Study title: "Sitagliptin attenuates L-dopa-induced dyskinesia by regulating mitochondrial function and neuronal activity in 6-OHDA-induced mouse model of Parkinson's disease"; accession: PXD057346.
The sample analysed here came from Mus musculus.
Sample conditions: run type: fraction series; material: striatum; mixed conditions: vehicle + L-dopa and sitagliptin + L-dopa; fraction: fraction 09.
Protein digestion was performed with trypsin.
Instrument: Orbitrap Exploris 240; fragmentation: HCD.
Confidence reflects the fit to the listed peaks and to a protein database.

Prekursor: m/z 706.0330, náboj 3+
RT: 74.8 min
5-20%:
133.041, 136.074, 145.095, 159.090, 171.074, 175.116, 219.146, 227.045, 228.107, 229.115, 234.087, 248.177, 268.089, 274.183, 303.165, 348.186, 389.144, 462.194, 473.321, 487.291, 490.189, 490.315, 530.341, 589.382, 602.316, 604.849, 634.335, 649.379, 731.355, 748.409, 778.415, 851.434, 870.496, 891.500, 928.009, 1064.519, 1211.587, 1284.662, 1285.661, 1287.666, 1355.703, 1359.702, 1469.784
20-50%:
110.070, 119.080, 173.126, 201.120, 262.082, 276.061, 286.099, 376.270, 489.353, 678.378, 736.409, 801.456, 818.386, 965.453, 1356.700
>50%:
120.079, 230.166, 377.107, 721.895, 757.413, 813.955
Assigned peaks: immonium F 120.079 | immonium C(cam) 133.041 | int(DL-CO) 201.120 | int(DL) 229.115 | whole tag 230.166 | a2 234.087 | b2 262.082 | int(C(+57.02)D) 276.061 | y1 376.270 | b3 377.107 | int(C(+57.02)DL) 389.144 | a4 462.194 | y2 489.353 | b4 490.189 | y6++ 604.849 | y3 649.379 | y7++ 678.378 | y8++ 721.895 | y4 736.409 | y9-H2O++ 748.409 | y9++ 757.413 | y10++ 813.955 | y5 851.434 | y11++ 870.496 | y12++ 928.009
What it could be:
#1 TC(+57.02)DLLASFK(+229.16)DSC(+57.02)LK(+229.16) (99%)
Modified residues: carbamidomethylation on C2, a TMT 6/10/11-plex tag on K9, carbamidomethylation on C12 and a TMT 6/10/11-plex tag on K14 | Theoretical neutral mass: 2115.1110 Da | Explained intensity: 58% | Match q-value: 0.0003 | Measured neutral mass: 2115.077 Da | Residues whose order the peaks leave open: T1-C2